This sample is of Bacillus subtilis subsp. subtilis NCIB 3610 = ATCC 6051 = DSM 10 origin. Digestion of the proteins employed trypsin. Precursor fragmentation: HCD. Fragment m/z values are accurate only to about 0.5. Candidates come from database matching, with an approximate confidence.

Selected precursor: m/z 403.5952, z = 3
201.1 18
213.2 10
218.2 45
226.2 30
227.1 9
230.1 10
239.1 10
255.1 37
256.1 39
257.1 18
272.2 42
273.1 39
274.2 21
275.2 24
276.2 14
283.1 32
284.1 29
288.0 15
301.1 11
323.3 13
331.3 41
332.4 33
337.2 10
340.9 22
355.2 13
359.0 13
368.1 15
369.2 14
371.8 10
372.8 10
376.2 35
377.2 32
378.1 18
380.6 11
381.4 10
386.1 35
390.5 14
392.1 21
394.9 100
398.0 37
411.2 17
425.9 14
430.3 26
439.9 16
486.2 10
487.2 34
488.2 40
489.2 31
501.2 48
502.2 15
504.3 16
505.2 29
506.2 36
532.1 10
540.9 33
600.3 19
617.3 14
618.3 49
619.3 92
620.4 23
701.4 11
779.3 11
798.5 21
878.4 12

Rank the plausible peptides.
KGPKPTVAVLAK
Confidence: very strong, 99%

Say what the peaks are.
201.1 -> y2-NH3 | 218.2 -> y2 | 255.1 -> a3 or b5++ | 283.1 -> b3 | 331.3 -> y3 | 390.5 -> b8++ | 398.0 -> precursor-H2O+++ | 411.2 -> b4 | 430.3 -> y4 | 439.9 -> b9++ | 501.2 -> y5 | 502.2 -> y5 iso1 | 532.1 -> b11++ or y11-H2O++ | 540.9 -> y11++ | 600.3 -> y6 | 701.4 -> y7 | 798.5 -> y8

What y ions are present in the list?
y2, y3, y4, y5, y6, y7, y8 and y11.